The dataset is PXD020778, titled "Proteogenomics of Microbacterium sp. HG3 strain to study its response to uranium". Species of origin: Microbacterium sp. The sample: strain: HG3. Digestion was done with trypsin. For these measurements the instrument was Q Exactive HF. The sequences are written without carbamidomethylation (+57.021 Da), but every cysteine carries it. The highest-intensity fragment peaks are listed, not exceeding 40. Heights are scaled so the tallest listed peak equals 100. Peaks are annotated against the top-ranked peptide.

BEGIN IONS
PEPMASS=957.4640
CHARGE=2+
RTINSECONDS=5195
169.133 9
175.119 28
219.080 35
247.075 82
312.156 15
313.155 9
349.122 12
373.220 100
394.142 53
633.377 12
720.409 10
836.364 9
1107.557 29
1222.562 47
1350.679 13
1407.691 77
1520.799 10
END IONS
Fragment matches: 175.12: y1+, 373.22: y3+, 633.38: y5+, 720.41: y6+, 1107.56: y9+, 1350.68: y11+, 1407.69: y12+, 1520.80: y13+, 247.08: b2+, 394.14: b3+, 219.08: a2+
Candidate: DMFIGKDNSWSFIPTR
Chance of being right: 0.99
Other contenders: none found
Modified residues: none | Chemical formula: C87H128N22O25S | Precursor mass error: -0.4 ppm | Explained intensity: 82% | Neutral mass: 1912.913 Da